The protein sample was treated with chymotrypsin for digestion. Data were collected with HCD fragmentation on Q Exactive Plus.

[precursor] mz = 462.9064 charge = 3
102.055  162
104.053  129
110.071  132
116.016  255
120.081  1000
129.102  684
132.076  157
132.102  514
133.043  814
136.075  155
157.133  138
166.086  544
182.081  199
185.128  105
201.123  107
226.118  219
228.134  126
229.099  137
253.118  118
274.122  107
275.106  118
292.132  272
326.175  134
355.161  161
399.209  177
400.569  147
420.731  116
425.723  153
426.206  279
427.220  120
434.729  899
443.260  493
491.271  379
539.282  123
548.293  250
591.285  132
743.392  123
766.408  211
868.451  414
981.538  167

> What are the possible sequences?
{"KKADPQEAINC[Carbamidomethyl]L": "99%"}

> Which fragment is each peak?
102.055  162 immonium E
104.053  129 ?
110.071  132 ?
116.016  255 ?
120.081  1000 ?
129.102  684 b(2)^2+
132.076  157 ?
132.102  514 y(1)
133.043  814 immonium C(cam)
136.075  155 ?
157.133  138 internal-AI-28
166.086  544 ?
182.081  199 ?
185.128  105 internal-AI
201.123  107 ?
226.118  219 internal-PQ
228.134  126 internal-IN
229.099  137 ?
253.118  118 ?
274.122  107 y(2)-18
275.106  118 ?
292.132  272 y(2)
326.175  134 b(6)-17^2+
355.161  161 internal-PQE
399.209  177 b(7)^2+
400.569  147 ?
420.731  116 ?
425.723  153 b(8)-18^2+
426.206  279 ?
427.220  120 ?
434.729  899 b(8)^2+
443.260  493 b(4)
491.271  379 b(9)^2+
539.282  123 b(10)-18^2+
548.293  250 b(10)^2+
591.285  132 ?
743.392  123 ?
766.408  211 ?
868.451  414 b(8)
981.538  167 b(9)

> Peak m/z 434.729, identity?
Peak at m/z 434.729, assigned b(8)^2+: the first 8 residues (KKADPQEA), charge 2+.

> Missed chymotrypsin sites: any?
None present.